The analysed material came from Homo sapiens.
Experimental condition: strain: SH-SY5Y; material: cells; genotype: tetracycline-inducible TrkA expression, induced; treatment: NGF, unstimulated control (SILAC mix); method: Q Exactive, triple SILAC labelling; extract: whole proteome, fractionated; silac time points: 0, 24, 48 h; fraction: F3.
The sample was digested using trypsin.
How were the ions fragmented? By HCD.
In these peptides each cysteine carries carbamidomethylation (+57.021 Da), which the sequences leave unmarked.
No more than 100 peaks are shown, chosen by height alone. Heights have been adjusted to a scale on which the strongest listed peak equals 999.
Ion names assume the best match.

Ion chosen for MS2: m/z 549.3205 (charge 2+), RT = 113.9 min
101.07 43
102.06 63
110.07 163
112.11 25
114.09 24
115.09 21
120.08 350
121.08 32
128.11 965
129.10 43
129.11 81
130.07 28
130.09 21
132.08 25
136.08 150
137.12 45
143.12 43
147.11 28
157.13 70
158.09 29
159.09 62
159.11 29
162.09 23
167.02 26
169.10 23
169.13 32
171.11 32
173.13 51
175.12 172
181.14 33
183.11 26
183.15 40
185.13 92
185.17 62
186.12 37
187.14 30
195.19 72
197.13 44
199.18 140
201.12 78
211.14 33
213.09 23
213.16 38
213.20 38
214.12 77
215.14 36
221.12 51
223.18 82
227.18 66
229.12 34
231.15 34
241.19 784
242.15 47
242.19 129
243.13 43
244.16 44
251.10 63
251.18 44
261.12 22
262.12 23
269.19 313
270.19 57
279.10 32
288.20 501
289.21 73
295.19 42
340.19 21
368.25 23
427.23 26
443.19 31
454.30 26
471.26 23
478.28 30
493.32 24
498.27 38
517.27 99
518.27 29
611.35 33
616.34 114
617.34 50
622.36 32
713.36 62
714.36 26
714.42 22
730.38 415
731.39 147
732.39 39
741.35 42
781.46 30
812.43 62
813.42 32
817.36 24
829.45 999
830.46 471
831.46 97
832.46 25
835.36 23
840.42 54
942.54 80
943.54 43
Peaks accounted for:
- 175.12: y1
- 288.20: y2
- 517.27: y4
- 616.34: y5
- 730.38: y6
- 829.45: y7
- 942.54: y8
- 269.19: b2
- 368.25: b3
- 158.09: y1-NH3
- 270.19: y2-H2O
- 713.36: y6-NH3
- 812.43: y7-NH3
- 251.18: b2-H2O
- 128.11: a1
- 241.19: a2
- 185.17: int. IV-CO
- 186.12: int. VN-CO
- 201.12: int. DL-CO
- 213.16: int. IV
- 214.12: int. VN
- 229.12: int. DL
- 427.23: int. VNVN
- 443.19: int. NVND
- 129.11: a1 13C
- 242.19: a2 13C
- 289.21: y2 13C
- 518.27: y4 13C
- 617.34: y5 13C
- 714.36: y6-NH3 13C
- 731.39: y6 13C
- 732.39: y6 13C2
- 830.46: y7 13C
- 831.46: y7 13C2
- 832.46: y7 13C3
- 943.54: y8 13C
Putative peptide: (ac)-LIVNVNDLR, 99%
Chemical formula: C48H84N14O15; Precursor mass error: +2.2 ppm; Matched intensity: 67%; Source protein: DNA replication licensing factor MCM3 (MCM3, P25205); Protein's organism: Homo sapiens; Precursor neutral mass: 1096.626 Da; Stretches of unproven order: N6-D7